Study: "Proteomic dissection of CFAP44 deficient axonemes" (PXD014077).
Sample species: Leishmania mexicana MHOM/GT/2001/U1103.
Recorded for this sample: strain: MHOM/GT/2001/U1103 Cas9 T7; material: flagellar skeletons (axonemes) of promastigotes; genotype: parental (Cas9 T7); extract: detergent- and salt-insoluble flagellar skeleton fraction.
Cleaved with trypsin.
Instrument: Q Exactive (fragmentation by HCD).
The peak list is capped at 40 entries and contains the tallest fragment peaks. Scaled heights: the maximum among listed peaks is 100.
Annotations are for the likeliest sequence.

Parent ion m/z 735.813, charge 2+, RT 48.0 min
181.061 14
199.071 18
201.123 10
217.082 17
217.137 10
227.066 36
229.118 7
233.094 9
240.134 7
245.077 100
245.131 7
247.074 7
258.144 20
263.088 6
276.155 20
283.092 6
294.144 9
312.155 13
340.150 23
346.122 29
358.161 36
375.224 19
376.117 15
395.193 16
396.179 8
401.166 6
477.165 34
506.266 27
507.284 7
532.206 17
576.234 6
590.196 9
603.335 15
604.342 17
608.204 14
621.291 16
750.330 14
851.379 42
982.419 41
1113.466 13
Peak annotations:
DL-CO internal: 201.123
a2: 217.082
LM-CO internal: 217.137
b2-H2O: 227.066
DL internal: 229.118
MT internal: 233.094
b2: 245.077
LM internal: 245.131
DM internal: 247.074
y2-H2O: 258.144
MM internal: 263.088
y2: 276.155
b3-H2O: 340.150
TED internal: 346.122
b3: 358.161
y3: 375.224
EDM internal: 376.117
MTED internal: 477.165
y4: 506.266
y5: 621.291
y6: 750.330
y7: 851.379
y8: 982.419
y9: 1113.466
Interpretation: EDLMMTEDMVEK
Posterior probability: 0.99
Modified residues: none
Monoisotopic mass: 1469.6088 Da
Intensity explained: 75%
Bond coverage: 9 of 11
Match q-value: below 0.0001
Observed mass: 1469.611 Da
Residues the ladder does not order: E1-D2, E11-K12